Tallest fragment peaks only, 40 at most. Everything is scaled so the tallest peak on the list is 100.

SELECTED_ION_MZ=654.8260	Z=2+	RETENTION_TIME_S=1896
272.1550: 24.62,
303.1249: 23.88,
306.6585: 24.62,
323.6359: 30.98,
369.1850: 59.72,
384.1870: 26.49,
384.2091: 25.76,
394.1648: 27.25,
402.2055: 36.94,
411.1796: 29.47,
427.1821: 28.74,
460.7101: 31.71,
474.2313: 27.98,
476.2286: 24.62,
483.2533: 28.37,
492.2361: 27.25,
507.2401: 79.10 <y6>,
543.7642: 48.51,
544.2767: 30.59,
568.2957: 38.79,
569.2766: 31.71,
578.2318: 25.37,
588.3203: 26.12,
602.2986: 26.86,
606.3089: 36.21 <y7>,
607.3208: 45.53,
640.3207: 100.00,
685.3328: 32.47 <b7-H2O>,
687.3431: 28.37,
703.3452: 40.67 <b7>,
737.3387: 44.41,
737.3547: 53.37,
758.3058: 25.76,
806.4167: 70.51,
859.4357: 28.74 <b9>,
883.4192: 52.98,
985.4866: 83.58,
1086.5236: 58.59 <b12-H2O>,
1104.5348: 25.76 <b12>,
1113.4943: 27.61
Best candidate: SLC[Carbamidomethyl]AGTIVGSGTVS, probable
Matched intensity: 20% | Source protein: Fumarylacetoacetase superfamily protein (CCNA_02614, A0A0H3CB03) | Position in protein: 252-265 | Order not shown by the fragments: S1-I7, S10-T12, V13-S14

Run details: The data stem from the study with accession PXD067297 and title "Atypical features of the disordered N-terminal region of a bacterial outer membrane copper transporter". Material from Caulobacter vibrioides NA1000 was analysed. The sample: strain: NA1000; medium: PYE. The peptides come from proteins digested with trypsin. The spectra were recorded on timsTOF Pro.